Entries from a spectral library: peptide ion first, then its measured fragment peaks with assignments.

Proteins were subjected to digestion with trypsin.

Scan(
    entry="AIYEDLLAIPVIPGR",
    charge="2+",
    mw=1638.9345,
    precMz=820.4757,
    peakList={638.40: (100, "y6"), 822.52: (49, "y8"), 329.19: (47, "y3"), 136.08: (32, "imm Y"), 751.48: (29, "y7"), 935.60: (26, "y9"), 408.14: (23, "int(YED)"), 312.17: (18, "y3-NH3"), 157.13: (13, "a2"), 705.35: (13, "b6"), 185.13: (12, "b2"), 175.12: (12, "y1"), 592.26: (11, "b5"), 1163.71: (11, "y11"), 293.11: (11, "int(YE)"), 1048.69: (9, "y10"), 776.39: 8, 197.13: (8, "int(PV)"), 521.22: (7, "int(IYED)"), 413.24: (7, "int(DLLA)"), 120.08: 6, 310.21: (6, "int(IPV)"), 442.28: (6, "y4"), 660.33: 6, 298.21: (6, "int(LLA)"), 348.19: (6, "b3"), 1292.75: (5, "y12"), 342.20: (5, "int(DLL)"), 818.43: (5, "b7"), 229.12: (5, "int(DL)"), 542.28: 5, 300.16: 4, 369.25: 4, 524.27: 4, 777.37: 4, 358.16: (4, "int(EDL)"), 889.47: (4, "b8"), 574.25: (4, "b5-H2O"), 429.20: 4, 265.12: (4, "int(YE-CO)")}
)
P(correct): 99%

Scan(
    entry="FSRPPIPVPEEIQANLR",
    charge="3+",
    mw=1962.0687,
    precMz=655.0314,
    peakList={1069.56: (100, "y9"), 698.40: (81, "b6"), 866.52: (78, "a8"), 120.08: (59, "imm F"), 894.52: (55, "b8"), 175.12: (52, "y1"), 601.34: (46, "y5"), 136.08: 46, 843.47: (40, "y7"), 199.11: (39, "int(PE-CO)"), 173.13: 39, 356.14: (39, "int(PEE)"), 535.28: (37, "y9²⁺"), 670.41: (37, "a6"), 227.10: (36, "int(PE)"), 398.23: (34, "b7²⁺"), 972.51: (34, "y8"), 694.40: 33, 183.15: 32, 201.12: 31, 714.43: (31, "y6"), 169.13: (29, "int(PV-CO)"), 127.09: 27, 473.29: (22, "y4"), 272.17: 22, 391.21: (21, "b3"), 133.06: 20, 132.10: 18, 986.45: 18, 231.17: 17, 293.16: (17, "b5²⁺"), 147.08: 16, 243.11: 16, 197.13: (15, "int(PV)"), 279.16: 15, 143.08: 15, 358.16: 15, 384.23: 14, 242.15: (14, "int(IQ)"), 671.42: 14}
)
P(correct): 99%

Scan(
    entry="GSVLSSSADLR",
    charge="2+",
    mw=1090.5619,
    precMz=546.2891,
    peakList={735.36: (100, "y7"), 288.20: (99, "y2"), 226.12: (85, "b3-H2O"), 175.12: (45, "y1"), 648.33: (41, "y6"), 136.08: 35, 848.45: (35, "y8"), 201.12: (24, "int(LS)"), 120.08: 21, 244.13: (21, "b3"), 472.29: 19, 173.13: (18, "int(LS-CO)"), 173.09: 15, 207.11: 13, 129.10: 13, 561.30: (12, "y5"), 143.12: 11, 201.09: 10, 831.42: (9, "y8-NH3"), 185.16: (9, "int(VL-CO)"), 235.11: 9, 271.18: (9, "y2-NH3"), 155.08: 9, 183.11: (8, "int(LS-H2O)"), 703.38: 8, 145.06: (7, "b2"), 389.82: 7, 127.09: 7, 672.39: 7, 459.30: 7, 171.11: 7, 213.16: (7, "int(VL)"), 784.42: 7, 1049.55: 7, 700.33: 7, 264.11: 6}
)
P(correct): 99%

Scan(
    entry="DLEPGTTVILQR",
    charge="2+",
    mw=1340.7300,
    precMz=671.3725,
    peakList={201.12: (100, "a2"), 984.58: (74, "y9"), 229.12: (36, "b2"), 172.13: 34, 887.53: (27, "y8"), 529.34: (19, "y4"), 729.46: (18, "y6"), 173.12: 18, 175.12: (17, "y1"), 628.41: (15, "y5"), 483.79: (14, "y9-H2O²⁺"), 492.79: (13, "y9²⁺"), 155.08: (12, "int(PG)"), 155.11: 12, 830.50: (11, "y7"), 416.26: (11, "y3"), 653.22: 10, 256.13: (8, "int(PGT)"), 272.17: 7, 355.07: 7, 136.08: 6, 303.18: (6, "y2"), 474.78: 5, 456.24: (5, "int(PGTTV)"), 137.10: 5, 225.04: 5, 966.57: (5, "y9-H2O"), 239.09: 4, 339.17: 4, 211.14: 4, 313.15: 4, 222.11: 4, 260.09: 4, 235.93: 4, 185.13: 3, 137.02: 3, 299.06: 3, 361.02: 3}
)
P(correct): 99%

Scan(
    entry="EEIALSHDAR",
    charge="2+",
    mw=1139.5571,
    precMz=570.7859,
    peakList={505.30: 100, 246.16: (79, "y2"), 769.39: (72, "y7"), 585.28: (63, "y5"), 259.09: (63, "b2"), 698.36: (48, "y6"), 354.17: (33, "b3-H2O"), 231.10: (30, "a2"), 416.85: 28, 175.12: (28, "y1"), 241.08: (28, "b2-H2O"), 283.94: 26, 504.29: 26, 882.48: (24, "y8"), 189.96: 22, 498.24: (22, "y4"), 398.84: 22, 187.96: 18, 173.13: (17, "int(LS-CO)"), 372.17: (14, "b3"), 684.34: 14, 157.13: (14, "int(IA-CO)"), 185.13: (14, "int(IA)"), 344.95: 13, 195.08: 13, 213.09: 12, 349.68: (12, "y6²⁺"), 647.35: 11, 488.27: 10, 361.18: (10, "y3"), 285.94: 10, 425.20: (9, "b4-H2O"), 430.88: 9, 377.93: 9, 356.85: 9, 169.95: 9, 524.25: 8, 129.07: 8, 201.12: (8, "int(LS)"), 385.20: (8, "y7²⁺")}
)
P(correct): 99%

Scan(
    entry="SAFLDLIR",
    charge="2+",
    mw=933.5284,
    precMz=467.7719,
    peakList={120.08: (100, "imm F"), 516.31: (45, "y4"), 629.40: (42, "y5"), 131.08: (41, "a2"), 776.47: (32, "y6"), 175.12: (24, "y1"), 401.29: (23, "y3"), 159.08: (22, "b2"), 305.08: 19, 233.16: (17, "int(FL-CO)"), 449.19: 13, 136.08: 9, 251.07: 8, 271.18: (6, "y2-NH3"), 376.19: (6, "int(FLD)"), 220.10: 5, 261.12: 5, 249.05: 5, 229.12: (5, "int(LD)"), 180.10: 5, 306.15: (5, "b3"), 323.09: 5, 288.20: (5, "y2"), 248.97: 4, 199.11: 4, 214.99: 4, 188.07: 4, 201.12: (4, "int(LD-CO)"), 199.18: 4, 233.06: 4, 191.12: 3, 389.08: 3, 254.98: 3, 127.09: 3, 342.20: (3, "int(LDL)"), 205.10: 3, 216.98: 3, 159.09: 3, 261.16: (3, "int(FL)"), 158.09: (3, "y1-NH3")}
)
P(correct): 99%